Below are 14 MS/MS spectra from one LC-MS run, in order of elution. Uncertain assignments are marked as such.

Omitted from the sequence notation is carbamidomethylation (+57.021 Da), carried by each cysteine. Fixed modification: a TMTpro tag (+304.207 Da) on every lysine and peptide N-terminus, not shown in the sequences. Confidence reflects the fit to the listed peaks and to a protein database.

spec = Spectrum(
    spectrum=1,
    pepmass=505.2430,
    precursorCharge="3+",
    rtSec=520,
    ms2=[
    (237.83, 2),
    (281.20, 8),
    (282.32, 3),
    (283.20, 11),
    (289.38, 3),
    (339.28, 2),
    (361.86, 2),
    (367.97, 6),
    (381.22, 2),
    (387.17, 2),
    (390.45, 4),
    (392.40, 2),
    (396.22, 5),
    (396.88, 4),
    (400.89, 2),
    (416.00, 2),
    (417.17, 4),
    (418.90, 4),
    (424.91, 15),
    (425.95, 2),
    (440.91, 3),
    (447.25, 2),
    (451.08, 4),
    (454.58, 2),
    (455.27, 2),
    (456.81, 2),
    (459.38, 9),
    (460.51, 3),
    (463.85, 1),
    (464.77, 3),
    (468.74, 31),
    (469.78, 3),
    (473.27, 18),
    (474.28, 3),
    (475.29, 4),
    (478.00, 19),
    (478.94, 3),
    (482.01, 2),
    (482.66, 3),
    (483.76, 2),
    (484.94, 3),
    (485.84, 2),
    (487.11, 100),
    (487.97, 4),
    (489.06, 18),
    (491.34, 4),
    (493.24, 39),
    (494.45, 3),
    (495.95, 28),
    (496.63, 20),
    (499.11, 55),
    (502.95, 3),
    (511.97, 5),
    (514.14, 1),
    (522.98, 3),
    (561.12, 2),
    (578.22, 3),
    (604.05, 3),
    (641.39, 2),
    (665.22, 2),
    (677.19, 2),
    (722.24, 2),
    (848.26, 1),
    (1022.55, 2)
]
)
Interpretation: SVSSGNEDEER selected as M+1
Chance of being right: 95%
Molecular formula: C53[13C]7H98N16[15N]2O27
Ions assigned:
339.28 y5^2
396.22 y6^2
418.90 b6^2
424.91 y7^2
459.38 y8-18^2
473.27 b2-18
474.28 b2-18 13C
491.34 b2
499.11 precursor-18^3
511.97 y9^2
578.22 b3
1022.55 y9

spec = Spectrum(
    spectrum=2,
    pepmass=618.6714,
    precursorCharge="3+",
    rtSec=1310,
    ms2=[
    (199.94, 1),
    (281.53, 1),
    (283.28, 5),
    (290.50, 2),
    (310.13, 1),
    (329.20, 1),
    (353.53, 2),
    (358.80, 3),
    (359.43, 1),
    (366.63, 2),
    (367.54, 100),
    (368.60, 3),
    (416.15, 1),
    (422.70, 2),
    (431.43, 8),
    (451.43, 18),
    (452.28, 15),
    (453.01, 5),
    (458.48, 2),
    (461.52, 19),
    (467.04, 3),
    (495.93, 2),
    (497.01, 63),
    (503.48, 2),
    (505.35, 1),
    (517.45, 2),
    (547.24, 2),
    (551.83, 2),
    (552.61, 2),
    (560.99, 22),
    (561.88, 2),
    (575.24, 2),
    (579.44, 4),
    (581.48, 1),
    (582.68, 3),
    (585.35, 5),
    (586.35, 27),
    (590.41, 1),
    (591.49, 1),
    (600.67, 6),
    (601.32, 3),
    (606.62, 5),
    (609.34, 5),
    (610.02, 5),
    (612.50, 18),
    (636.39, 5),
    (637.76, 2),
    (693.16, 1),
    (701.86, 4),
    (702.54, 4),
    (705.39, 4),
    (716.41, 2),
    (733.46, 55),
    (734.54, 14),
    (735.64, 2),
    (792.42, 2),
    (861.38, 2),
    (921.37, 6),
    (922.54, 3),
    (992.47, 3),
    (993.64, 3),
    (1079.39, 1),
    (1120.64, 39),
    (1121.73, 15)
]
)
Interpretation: NQASSEAQPGQK selected as M+1
Chance of being right: 99%
Molecular formula: C65[13C]14H131N19[15N]4O27
Ions assigned:
367.54 y4^2
431.43 y5^2
451.43 y1
461.52 b6^2
467.04 y6^2
497.01 b7^2
560.99 b8^2
579.44 y2
601.32 b3-17
612.50 precursor-18^3
636.39 y3
637.76 b10^2
701.86 b11^2
705.39 b4
733.46 y4
734.54 y4 13C
921.37 b6
922.54 b6 13C
992.47 b7
1120.64 b8
1121.73 b8 13C

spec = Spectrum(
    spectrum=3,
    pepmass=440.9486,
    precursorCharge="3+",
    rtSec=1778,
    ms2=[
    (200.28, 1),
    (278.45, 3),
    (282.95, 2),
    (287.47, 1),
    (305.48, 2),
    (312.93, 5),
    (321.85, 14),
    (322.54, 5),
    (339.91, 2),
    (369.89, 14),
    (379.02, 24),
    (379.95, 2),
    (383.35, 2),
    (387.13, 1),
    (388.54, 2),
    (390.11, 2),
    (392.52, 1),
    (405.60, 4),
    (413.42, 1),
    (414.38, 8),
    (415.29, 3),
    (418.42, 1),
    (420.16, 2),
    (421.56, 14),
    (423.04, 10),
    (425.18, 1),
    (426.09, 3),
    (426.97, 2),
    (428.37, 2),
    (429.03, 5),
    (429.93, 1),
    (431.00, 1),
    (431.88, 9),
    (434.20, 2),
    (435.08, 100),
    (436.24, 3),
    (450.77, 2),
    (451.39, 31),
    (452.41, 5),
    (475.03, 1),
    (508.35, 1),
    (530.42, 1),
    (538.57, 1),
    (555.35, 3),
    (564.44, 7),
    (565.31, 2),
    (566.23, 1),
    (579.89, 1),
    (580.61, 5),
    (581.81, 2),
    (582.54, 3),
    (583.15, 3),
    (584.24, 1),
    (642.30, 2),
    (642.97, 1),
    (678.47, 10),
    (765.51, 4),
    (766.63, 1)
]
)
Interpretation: HISIGGK selected as M+1
Chance of being right: 95%
Molecular formula: C47[13C]14H104N12[15N]4O15
Ions assigned:
278.45 b2^2
321.85 b3^2
414.38 a1
451.39 y1
452.41 y1 13C
555.35 b2
678.47 y4
765.51 y5
766.63 y5 13C

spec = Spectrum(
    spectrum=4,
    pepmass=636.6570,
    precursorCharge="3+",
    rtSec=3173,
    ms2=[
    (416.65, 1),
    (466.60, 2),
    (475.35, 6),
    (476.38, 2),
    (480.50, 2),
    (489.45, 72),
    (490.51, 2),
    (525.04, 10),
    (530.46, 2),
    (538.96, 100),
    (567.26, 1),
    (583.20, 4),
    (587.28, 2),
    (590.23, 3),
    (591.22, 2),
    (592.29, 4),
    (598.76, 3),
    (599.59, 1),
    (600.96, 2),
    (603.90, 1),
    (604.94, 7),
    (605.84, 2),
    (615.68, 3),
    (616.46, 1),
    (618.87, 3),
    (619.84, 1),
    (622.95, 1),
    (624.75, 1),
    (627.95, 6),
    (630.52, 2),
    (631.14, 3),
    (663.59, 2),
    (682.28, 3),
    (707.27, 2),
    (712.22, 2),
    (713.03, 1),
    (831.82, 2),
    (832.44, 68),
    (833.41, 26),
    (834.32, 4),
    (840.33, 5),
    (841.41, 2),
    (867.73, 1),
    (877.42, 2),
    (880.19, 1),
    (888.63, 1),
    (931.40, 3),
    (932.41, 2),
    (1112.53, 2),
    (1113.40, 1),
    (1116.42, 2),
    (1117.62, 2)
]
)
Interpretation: YN(deam)EQHVPGSPFTAR
Chance of being right: 95%
Molecular formula: C79[13C]7H127N21[15N]2O26
Ions assigned:
489.45 b5^2
538.96 b6^2
583.20 b2
587.28 b7^2
598.76 y11^2
615.68 b8^2
712.22 b3
713.03 b3 13C
832.44 y8
833.41 y8 13C
840.33 b4
841.41 b4 13C
931.40 y9
932.41 y9 13C

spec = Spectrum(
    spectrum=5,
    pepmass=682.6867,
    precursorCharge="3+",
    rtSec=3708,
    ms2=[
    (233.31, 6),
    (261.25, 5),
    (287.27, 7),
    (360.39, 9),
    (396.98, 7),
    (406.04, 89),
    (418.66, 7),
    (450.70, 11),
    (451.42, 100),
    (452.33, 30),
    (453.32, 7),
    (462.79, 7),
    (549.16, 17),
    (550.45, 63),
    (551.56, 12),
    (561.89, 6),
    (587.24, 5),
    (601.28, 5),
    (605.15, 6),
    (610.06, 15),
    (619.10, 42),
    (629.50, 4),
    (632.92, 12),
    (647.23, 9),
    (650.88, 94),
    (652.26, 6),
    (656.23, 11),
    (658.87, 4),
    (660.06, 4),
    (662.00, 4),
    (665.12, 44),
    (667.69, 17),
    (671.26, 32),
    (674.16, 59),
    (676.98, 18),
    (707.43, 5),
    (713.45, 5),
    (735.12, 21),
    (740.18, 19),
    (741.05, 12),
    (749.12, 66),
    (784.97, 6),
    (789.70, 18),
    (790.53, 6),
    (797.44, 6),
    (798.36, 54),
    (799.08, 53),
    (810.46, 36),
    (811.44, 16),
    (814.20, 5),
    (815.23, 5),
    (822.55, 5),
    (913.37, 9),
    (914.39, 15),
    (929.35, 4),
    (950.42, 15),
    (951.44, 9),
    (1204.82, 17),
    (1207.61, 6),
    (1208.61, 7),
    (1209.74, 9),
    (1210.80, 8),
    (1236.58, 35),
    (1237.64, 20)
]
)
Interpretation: LCEDQN(deam)GNPYVK
Chance of being right: 95%
Molecular formula: C76[13C]14H142N18[15N]4O29S
Ions assigned:
406.04 y4^2
451.42 y1
452.33 y1 13C
462.79 y5^2
549.16 y7^2
550.45 y2
551.56 y2 13C
561.89 b7^2
610.06 b8-18^2
619.10 b8^2
667.69 b9^2
676.98 precursor-18^3
707.43 b3
713.45 y3
735.12 y10^2
749.12 b10^2
798.36 b11^2
810.46 y4
811.44 y4 13C
815.23 y11^2
822.55 b4
950.42 b5
951.44 b5 13C
1207.61 y8-17
1236.58 b8
1237.64 b8 13C

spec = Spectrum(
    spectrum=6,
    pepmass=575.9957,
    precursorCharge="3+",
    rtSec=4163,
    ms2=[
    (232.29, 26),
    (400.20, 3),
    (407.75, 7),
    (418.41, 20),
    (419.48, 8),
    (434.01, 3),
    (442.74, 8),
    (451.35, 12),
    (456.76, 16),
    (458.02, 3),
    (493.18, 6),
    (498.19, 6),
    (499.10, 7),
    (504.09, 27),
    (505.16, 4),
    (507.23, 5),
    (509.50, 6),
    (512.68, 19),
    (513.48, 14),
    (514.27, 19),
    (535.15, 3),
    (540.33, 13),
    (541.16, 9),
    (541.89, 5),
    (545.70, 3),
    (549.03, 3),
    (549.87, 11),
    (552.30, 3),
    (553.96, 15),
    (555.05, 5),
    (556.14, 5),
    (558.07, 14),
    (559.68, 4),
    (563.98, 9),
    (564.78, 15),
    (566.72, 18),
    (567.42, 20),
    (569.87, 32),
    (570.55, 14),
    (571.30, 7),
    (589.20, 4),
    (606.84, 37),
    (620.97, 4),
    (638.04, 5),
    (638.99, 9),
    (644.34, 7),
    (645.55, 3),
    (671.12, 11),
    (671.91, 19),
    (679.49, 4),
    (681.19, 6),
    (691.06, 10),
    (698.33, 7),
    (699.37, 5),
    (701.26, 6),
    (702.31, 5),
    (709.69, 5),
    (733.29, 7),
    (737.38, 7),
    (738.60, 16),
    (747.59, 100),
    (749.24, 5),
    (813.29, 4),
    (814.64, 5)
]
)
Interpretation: IPEGPIDQGPAIGR selected as M+2
Chance of being right: 95%
Not ruled out: IPEGPIDQ(deam)GPAIGR selected as M+1 (confidence 5%)
Deamidation and a 13C precursor both add about 1 Da.
Molecular formula: C70[13C]7H127N19[15N]2O23
Ions assigned, taking the likeliest candidate:
232.29 y2
418.41 b1
419.48 b1 13C
512.68 y10^2
513.48 y5
570.55 y6

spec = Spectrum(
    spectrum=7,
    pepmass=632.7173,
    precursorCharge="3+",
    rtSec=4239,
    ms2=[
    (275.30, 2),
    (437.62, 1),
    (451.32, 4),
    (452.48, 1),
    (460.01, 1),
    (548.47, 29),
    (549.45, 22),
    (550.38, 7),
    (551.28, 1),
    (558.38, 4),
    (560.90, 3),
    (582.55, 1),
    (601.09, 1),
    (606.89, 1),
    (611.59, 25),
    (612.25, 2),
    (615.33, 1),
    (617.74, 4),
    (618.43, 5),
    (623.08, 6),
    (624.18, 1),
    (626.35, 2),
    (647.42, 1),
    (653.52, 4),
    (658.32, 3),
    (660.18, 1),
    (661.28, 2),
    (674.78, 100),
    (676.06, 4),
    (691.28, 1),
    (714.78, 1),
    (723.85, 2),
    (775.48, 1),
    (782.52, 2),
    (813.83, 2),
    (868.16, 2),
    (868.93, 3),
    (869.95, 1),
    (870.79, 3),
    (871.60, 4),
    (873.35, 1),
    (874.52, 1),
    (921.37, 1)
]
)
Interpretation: RSLEAGRCLPK selected as M+1
Chance of being right: 30%
Not ruled out: SFNVGRGRGLPK (confidence 10%)
The evidence is split between these peptides.
Ions assigned, taking the likeliest candidate:
451.32 y1
452.48 y1 13C
548.47 y2 or b2
674.78 y9^2 or b9^2

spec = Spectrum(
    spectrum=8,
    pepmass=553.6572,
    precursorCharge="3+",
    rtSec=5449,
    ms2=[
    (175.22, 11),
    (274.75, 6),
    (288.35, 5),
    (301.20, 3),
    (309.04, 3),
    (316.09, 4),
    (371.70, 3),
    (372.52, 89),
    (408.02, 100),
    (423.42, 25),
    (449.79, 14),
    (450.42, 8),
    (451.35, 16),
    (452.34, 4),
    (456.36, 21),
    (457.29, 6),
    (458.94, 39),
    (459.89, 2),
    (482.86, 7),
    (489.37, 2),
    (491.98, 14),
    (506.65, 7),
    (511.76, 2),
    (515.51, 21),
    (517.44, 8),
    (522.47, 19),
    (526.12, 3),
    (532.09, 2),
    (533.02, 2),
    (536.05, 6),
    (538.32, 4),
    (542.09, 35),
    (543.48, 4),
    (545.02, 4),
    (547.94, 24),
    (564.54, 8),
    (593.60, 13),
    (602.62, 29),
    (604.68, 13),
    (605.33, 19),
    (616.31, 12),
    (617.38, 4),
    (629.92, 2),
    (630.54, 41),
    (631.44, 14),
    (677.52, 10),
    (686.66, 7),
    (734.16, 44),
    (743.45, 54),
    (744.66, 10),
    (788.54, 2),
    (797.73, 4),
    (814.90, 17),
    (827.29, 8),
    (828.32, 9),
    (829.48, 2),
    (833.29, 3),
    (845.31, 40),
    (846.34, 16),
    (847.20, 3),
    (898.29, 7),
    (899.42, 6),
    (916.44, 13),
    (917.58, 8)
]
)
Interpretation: LVILANN(deam)CPALR
Chance of being right: 75%
Not ruled out: LVILAN(deam)NCPALR (confidence 25%)
Positional isomers that this scan does not fully resolve.
Ions assigned, taking the likeliest candidate:
175.22 y1
288.35 y2
372.52 b4^2
408.02 b5^2
423.42 y7^2
456.36 y4
457.29 y4 13C
458.94 y8^2
489.37 a2
515.51 y9^2
517.44 b2
522.47 b7^2
547.94 precursor-18^3
593.60 b8-18^2
602.62 b8^2
616.31 y5
617.38 y5 13C
630.54 b3
631.44 b3 13C
677.52 b10-18^2
734.16 b11-18^2
845.31 y7
846.34 y7 13C
916.44 y8
917.58 y8 13C

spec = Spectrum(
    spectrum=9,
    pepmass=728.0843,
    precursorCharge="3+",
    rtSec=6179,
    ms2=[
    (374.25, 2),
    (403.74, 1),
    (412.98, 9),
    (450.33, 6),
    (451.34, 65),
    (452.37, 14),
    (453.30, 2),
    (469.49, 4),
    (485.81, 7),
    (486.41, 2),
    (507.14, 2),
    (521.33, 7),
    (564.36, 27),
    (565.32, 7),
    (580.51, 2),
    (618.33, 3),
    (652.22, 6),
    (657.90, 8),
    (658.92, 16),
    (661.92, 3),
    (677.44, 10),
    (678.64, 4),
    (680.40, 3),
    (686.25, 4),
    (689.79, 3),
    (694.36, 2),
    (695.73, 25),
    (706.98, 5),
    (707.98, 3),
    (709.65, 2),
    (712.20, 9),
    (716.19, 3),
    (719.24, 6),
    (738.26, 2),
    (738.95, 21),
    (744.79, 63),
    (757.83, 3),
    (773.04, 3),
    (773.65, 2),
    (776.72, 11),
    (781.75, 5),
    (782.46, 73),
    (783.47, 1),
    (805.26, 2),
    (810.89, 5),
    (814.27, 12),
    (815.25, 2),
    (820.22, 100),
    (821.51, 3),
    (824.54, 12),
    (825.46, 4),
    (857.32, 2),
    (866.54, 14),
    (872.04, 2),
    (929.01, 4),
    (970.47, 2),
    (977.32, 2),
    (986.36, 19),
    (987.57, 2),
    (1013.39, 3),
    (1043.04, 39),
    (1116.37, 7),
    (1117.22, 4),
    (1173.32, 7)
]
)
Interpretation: VTIPALAAQFN(deam)GNEK
Chance of being right: 95%
Not ruled out: VTIPALAAQFNGN(deam)EK (confidence 5%)
Positional isomers that this scan does not fully resolve.
Molecular formula: C86[13C]14H162N20[15N]4O29
Ions assigned, taking the likeliest candidate:
451.34 y1
452.37 y1 13C
485.81 b7^2
521.33 b8^2
580.51 y2
618.33 b3
658.92 b10^2
677.44 y3-17
678.64 y3-17 13C
694.36 y3
744.79 b12^2
782.46 y12^2
866.54 y5 or b14^2
1013.39 y6

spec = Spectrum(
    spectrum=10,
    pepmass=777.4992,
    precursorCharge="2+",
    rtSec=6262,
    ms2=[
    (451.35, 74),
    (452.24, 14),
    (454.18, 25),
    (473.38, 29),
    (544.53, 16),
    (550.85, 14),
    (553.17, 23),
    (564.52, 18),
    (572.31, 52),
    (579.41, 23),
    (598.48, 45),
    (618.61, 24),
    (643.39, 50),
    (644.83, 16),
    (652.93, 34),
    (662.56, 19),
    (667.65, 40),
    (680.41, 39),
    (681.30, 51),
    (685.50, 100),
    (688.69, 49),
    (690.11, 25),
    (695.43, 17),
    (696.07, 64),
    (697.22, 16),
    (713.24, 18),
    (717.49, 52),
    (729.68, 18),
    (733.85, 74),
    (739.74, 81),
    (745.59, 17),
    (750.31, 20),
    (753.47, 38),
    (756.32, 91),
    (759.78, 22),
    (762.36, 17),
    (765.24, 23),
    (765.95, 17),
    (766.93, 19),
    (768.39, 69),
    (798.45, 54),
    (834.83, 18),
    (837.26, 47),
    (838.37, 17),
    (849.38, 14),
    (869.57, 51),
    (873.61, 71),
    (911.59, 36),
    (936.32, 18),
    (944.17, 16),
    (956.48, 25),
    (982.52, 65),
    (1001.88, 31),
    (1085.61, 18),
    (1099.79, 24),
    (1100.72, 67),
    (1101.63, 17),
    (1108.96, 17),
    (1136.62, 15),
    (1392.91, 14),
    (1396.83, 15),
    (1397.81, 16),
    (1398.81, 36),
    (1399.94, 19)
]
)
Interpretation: PAVAILSFK
Chance of being right: 99%
Molecular formula: C62[13C]14H126N12[15N]4O17
Ions assigned:
451.35 y1
452.24 y1 13C
473.38 b2
572.31 b3
598.48 y2
643.39 b4
685.50 y3
768.39 precursor-18^2
798.45 y4
869.57 b6
911.59 y5
956.48 b7
982.52 y6
1085.61 b8-18

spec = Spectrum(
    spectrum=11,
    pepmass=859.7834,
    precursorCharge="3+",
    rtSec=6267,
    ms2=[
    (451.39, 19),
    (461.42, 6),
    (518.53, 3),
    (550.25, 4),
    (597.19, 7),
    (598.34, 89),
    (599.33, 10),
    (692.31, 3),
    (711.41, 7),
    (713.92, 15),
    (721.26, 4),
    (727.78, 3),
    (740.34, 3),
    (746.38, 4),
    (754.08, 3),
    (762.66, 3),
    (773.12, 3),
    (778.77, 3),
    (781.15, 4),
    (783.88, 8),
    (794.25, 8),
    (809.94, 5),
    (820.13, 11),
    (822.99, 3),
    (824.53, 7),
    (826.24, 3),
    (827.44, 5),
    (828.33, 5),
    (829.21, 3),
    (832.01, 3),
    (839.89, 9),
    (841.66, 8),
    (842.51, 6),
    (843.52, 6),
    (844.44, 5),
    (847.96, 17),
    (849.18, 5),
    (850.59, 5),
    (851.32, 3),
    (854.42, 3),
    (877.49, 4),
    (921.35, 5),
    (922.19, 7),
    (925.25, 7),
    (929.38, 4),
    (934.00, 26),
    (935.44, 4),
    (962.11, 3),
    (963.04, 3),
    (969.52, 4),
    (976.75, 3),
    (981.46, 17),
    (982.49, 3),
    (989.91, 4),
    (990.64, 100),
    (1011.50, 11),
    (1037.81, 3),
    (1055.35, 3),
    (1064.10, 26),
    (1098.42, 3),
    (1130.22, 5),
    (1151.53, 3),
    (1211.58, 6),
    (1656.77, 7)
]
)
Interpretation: N(deam)DQANYSLNTDDPLIFK
Chance of being right: 55%
Not ruled out: NDQAN(deam)YSLNTDDPLIFK (confidence 35%); NDQ(deam)ANYSLNTDDPLIFK (confidence 5%)
Positional isomers that this scan does not fully resolve.
Ions assigned, taking the likeliest candidate:
451.39 y1
461.42 y5^2
598.34 y2
599.33 y2 13C
711.41 y3
713.92 b10^2
740.34 y10^2
783.88 y11^2
820.13 b12-18^2
824.53 y4
877.49 b13^2
934.00 b14^2
981.46 b15-18^2
990.64 b15^2
1011.50 b6
1064.10 b16^2
1098.42 b7
1151.53 y7
1211.58 b8
1656.77 b12

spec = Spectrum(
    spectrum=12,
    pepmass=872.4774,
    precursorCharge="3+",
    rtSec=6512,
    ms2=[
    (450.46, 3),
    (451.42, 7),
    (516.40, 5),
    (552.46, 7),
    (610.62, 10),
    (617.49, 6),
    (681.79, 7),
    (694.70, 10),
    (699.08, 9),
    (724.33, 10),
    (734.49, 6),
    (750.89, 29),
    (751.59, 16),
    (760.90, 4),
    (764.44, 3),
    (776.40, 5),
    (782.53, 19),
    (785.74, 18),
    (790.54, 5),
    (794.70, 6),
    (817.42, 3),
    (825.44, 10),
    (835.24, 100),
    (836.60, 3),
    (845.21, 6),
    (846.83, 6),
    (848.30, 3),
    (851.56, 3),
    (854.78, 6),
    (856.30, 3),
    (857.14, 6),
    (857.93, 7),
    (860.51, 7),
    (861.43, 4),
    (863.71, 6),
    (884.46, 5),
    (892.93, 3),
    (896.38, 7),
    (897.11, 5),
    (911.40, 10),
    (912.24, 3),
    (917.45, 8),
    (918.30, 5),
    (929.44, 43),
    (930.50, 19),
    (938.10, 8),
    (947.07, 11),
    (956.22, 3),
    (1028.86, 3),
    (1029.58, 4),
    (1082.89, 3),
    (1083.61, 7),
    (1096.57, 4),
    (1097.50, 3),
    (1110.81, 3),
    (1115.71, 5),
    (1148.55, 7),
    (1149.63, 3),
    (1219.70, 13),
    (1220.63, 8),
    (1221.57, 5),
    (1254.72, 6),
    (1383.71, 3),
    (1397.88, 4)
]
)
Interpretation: LWNTTEVAPALSVFN(deam)DTK
Chance of being right: 95%
Molecular formula: C107[13C]14H189N23[15N]4O36
Ions assigned:
451.42 y1
552.46 y2
610.62 b8^2
694.70 b10^2
699.08 y10^2
734.49 y11^2
750.89 b11^2
764.44 y4-18
782.53 y4
785.74 b12-18^2
835.24 b13-18^2
911.40 y5-18
912.24 y5-18 13C
917.45 b14^2
929.44 y5
930.50 y5 13C
1115.71 y7
1148.55 b7
1149.63 b7 13C
1219.70 b8
1220.63 b8 13C

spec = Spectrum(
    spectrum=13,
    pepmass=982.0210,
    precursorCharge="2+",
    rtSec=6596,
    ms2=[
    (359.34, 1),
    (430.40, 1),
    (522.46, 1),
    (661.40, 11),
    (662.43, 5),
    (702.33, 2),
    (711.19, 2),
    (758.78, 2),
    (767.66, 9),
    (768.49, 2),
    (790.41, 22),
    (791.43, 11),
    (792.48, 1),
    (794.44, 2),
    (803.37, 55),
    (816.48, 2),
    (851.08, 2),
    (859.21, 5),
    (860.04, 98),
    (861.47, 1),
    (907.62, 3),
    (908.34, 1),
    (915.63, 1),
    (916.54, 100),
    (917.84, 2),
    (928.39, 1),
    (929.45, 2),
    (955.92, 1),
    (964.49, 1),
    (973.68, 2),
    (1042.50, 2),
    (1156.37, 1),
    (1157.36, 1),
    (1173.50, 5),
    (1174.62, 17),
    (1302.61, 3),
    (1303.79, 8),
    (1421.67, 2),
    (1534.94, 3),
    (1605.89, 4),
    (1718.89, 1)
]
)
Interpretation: DAGIEPGPDTYLALLN
Chance of being right: 85%
Molecular formula: C82[13C]7H140N18[15N]2O29
Ions assigned:
661.40 b4
662.43 b4 13C
790.41 b5
791.43 b5 13C
916.54 a7
1173.50 y11
1302.61 y12

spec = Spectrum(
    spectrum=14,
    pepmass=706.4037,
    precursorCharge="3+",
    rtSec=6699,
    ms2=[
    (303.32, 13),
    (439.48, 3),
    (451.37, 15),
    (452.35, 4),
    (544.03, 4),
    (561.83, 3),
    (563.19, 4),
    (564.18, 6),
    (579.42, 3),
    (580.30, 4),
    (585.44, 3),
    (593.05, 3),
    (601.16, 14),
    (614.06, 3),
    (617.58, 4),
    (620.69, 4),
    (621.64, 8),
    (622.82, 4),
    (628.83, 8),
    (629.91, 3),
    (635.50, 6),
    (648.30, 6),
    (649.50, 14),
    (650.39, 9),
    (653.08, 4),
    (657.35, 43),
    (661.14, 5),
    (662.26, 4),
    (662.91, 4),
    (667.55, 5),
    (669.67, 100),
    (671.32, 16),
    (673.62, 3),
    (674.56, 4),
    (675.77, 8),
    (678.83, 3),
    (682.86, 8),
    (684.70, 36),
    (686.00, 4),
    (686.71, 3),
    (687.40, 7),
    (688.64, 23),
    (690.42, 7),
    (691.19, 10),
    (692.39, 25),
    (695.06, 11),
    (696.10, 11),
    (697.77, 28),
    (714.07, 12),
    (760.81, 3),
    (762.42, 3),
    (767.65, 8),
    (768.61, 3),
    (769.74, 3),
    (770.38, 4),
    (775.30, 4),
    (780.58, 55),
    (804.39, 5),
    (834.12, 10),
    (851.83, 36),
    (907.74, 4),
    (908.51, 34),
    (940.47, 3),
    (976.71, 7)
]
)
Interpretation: TSSSIPPIILLQFLHM(ox)
Chance of being right: 99%
Molecular formula: C92[13C]7H162N20[15N]2O26S
Ions assigned:
303.32 y2
580.30 b3
601.16 b9^2
649.50 b4-18
657.35 b10^2
667.55 b4
669.67 y11^2
691.19 y5
714.07 b11^2
780.58 b5
851.83 b13^2
908.51 b14^2
976.71 b15^2

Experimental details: The analysed material came from Homo sapiens. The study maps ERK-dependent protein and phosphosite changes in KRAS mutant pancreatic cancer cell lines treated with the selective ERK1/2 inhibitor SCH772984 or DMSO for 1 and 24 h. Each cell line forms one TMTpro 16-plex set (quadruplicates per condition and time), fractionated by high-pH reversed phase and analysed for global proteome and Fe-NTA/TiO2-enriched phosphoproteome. Experimental condition: material: cultured cells; health: pancreatic ductal adenocarcinoma (KRAS mutant); extract: total peptides (global proteome); multiplexed conditions: SCH772984 1 uM vs vehicle (DMSO), 1 h and 24 h; fraction: 15. The digesting enzyme was trypsin. Data were collected with CID fragmentation on Orbitrap Fusion Lumos. Fragments were measured at unit resolution, so match them within 0.5 m/z.